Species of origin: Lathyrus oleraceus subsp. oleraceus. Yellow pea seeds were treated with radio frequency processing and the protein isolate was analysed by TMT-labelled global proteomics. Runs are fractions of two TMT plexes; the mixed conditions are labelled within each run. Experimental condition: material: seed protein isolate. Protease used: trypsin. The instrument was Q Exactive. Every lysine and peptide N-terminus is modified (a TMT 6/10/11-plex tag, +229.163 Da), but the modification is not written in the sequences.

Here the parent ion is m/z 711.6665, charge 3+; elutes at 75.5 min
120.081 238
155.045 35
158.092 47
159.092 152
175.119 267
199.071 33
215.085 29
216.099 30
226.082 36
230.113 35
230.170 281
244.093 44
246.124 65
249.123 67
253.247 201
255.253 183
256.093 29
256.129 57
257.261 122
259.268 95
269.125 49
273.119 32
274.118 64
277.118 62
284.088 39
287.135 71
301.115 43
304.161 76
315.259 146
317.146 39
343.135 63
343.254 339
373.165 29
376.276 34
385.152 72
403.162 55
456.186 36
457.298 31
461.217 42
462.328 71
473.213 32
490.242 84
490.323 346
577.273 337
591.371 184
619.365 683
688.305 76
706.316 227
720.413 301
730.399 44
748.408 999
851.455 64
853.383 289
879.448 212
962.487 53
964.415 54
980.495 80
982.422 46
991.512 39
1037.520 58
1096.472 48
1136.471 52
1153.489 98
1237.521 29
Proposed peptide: LFEEMTGNEFESWER
ID confidence: 99%
Chemical formula: C92[13C]4H138N21[15N]O31S
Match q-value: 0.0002
From protein: Poly [ADP-ribose] polymerase (KIW84_074439, A0A9D4VTX5)
Protein positions: 398-412
Protein's organism: Pisum sativum
Neutral mass: 2131.978 Da
Residues the ladder does not order: none
Annotated peaks: 120.081 -> imm(F) | 158.092 -> y(1)-NH3 | 159.092 -> imm(W) | 175.119 -> y(1) | 216.099 -> int(NE-CO) | 226.082 -> int(NE-H2O) | 230.170 -> intact tag | 244.093 -> int(NE) | 246.124 -> int(SW-CO) | 249.123 -> int(FE-CO) | 273.119 -> int(TGN) | 274.118 -> int(SW) | 277.118 -> int(FE) | 287.135 -> y(2)-NH3 | 301.115 -> int(GNE) | 304.161 -> y(2) | 315.259 -> a(1) | 343.254 -> b(1) | 385.152 -> int(ESW-H2O) | 403.162 -> int(ESW) | 462.328 -> a(2) | 473.213 -> y(3)-NH3 | 490.242 -> y(3) | 490.323 -> b(2) | 577.273 -> y(4) | 591.371 -> a(3) | 619.365 -> b(3) | 688.305 -> y(5)-H2O | 706.316 -> y(5) | 720.413 -> a(4) | 730.399 -> b(4)-H2O | 748.408 -> b(4) | 851.455 -> a(5) | 853.383 -> y(6) | 879.448 -> b(5) | 962.487 -> b(6)-H2O | 964.415 -> y(7)-H2O | 980.495 -> b(6) | 982.422 -> y(7) | 1037.520 -> b(7) | 1096.472 -> y(8) | 1136.471 -> y(9)-NH3 | 1153.489 -> y(9) | 1237.521 -> y(10)-NH3